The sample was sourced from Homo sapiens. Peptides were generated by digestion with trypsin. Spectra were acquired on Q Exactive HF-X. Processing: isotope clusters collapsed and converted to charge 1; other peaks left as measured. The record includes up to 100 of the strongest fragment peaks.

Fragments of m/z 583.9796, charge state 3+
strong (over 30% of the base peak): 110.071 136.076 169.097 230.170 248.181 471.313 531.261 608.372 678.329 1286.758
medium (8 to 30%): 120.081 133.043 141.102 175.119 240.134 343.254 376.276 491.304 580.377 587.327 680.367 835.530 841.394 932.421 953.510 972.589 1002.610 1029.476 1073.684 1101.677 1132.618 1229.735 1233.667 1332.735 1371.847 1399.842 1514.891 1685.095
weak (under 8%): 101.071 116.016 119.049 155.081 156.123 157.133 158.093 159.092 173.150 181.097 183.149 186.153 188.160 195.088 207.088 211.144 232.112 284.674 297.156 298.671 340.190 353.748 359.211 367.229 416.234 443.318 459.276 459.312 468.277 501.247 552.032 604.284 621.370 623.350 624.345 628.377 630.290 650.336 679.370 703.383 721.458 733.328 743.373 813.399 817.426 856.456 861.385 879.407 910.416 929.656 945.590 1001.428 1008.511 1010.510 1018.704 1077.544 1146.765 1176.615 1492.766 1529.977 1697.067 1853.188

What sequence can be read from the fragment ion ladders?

Precursor record: m/z 583.9796 | charge 3+ | neutral mass 1748.917 Da.

y-ion series, C-terminus onward, starting at 19.018 (water plus a proton):
y1 175.119: +156.101 = R
y? 604.284: +429.165 = a gap, not read here
y? 733.328: +129.044 = E
y? 861.385: +128.057 = Q
y? 932.421: +71.036 = A
y? 1029.476: +97.055 = P
Remaining mass between the last y ion and MH+: 720.45 = a gap, not read here

b series read N-terminus first; origin at a proton (1.007):
b1 343.254: +342.247 = L/I with the terminal +229.16
b2 471.313: +128.059 = Q
b3 608.372: +137.059 = H
b4 721.458: +113.086 = L/I

These singly charged ions give only part of the sequence: (tmt)-LQHLPAQE<gap 429.165>R. L = Leu or Ile.

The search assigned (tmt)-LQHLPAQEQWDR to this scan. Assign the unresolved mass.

The gap of 429.165 is QWD, calculated 429.165.
Peptide mass: 1748.916 Da (calculated).

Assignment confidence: 99%
Matched peaks: H immonium (110.071), tag ion (230.170), b2 (471.313), b3 (608.372), y8 (1029.476), y1 (175.119), a3 (580.377), y7 (932.421), b1 (343.254), Q immonium (101.071), y6 (861.385), y4 (604.284), y5 (733.328), int PAQ (297.156), y1-NH3 (158.093), a2 (443.318), b4 (721.458), W immonium (159.092)